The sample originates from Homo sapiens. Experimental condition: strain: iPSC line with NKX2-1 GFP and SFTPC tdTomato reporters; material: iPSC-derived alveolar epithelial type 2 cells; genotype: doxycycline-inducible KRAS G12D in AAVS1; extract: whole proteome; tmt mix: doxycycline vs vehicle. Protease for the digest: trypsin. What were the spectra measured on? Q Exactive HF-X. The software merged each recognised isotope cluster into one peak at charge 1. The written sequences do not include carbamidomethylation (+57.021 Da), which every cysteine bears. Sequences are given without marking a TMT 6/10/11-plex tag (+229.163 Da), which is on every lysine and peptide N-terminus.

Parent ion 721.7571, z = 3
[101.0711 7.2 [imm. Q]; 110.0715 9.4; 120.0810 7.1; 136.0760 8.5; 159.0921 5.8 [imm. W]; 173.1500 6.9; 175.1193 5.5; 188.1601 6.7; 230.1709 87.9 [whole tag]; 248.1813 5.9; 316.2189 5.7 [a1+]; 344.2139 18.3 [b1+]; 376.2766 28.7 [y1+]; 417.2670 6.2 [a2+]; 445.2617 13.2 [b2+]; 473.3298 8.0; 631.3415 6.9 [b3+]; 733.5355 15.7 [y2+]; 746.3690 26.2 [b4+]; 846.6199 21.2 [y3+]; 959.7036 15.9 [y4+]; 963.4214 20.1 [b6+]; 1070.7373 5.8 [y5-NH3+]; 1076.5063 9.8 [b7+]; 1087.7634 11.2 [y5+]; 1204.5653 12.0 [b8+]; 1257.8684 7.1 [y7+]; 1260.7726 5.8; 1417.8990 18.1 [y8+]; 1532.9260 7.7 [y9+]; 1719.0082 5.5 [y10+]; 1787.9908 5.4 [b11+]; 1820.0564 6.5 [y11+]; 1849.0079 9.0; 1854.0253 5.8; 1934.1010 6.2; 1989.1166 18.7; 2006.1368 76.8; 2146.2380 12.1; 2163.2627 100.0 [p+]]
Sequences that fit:
#1 NTWDCGLQILKK (high, 99%)
Formula: C89[13C]12H166N21[15N]3O25S
Calculated mass: 2162.2490 Da
Precursor error: +0.2 ppm
Cleavages seen: 11 of 11
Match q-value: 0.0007
Source protein: Tricarboxylate transport protein, mitochondrial (SLC25A1, P53007)
Protein positions: 258-269